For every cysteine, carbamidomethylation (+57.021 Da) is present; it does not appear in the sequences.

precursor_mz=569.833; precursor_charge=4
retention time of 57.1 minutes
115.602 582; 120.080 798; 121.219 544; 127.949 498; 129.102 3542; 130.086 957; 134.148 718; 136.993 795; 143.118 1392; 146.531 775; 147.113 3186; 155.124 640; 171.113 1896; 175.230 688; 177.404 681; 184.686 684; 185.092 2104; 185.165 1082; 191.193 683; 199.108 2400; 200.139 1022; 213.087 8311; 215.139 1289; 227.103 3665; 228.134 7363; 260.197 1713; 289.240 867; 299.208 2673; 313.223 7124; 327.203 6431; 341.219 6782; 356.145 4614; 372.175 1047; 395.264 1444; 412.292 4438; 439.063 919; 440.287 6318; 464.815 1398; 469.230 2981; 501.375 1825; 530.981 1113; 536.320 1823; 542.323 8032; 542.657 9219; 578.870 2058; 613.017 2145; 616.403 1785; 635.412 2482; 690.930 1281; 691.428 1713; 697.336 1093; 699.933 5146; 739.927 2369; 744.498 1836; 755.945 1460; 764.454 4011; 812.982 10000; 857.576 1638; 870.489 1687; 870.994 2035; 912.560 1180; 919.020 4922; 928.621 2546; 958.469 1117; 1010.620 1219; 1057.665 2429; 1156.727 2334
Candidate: LGGIVPDPEEIVEALKDKLIK
Assignment confidence: near certain
PTMs: none; Molecular formula: C104H178N24O32; Matched intensity: 86%; Backbone bonds with an ion: 18 of 20; Order not shown by the fragments: L1-G2, K18-L19
Matched peaks: 129.102 is y1-H2O, 130.086 is y1-NH3, 143.118 is a2, 147.113 is y1, 171.113 is b2, 185.092 is internal PD-CO, 199.108 is internal PE-CO, 200.139 is a3, 213.087 is internal PD, 227.103 is internal PE, 228.134 is b3, 260.197 is y2, 313.223 is a4, 327.203 is internal GGIV, 341.219 is b4, 356.145 is internal PEE, 372.175 is internal EEI, 412.292 is a5, 440.287 is b5, 464.815 is y8(2+), 469.230 is internal PEEI, 501.375 is y4, 542.323 is y14(3+), 542.657 is y14(3+) 13C, 578.870 is y10(2+), 613.017 is y16(3+), 616.403 is y5, 635.412 is y11(2+), 690.930 is y12-H2O(2+), 691.428 is y12-H2O(2+) 13C, 697.336 is internal PEEIVE, 699.933 is y12(2+), 744.498 is y6, 755.945 is y13-NH3(2+), 764.454 is y13(2+), 812.982 is y14(2+), 857.576 is y7, 870.489 is y15(2+), 870.994 is y15(2+) 13C, 919.020 is y16(2+), 928.621 is y8, 1057.665 is y9, 1156.727 is y10

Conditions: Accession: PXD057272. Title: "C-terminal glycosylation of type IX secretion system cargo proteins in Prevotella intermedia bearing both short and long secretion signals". The sample was taken from Prevotella intermedia ATCC 25611 = DSM 20706. Experimental condition: strain: ATCC 25611; medium: brain-heart infusion and tryptic soy broth with hemin, vitamin K and cysteine; time: 24 h growth. Cleavage enzyme: trypsin. The instrument used was Orbitrap Fusion Lumos.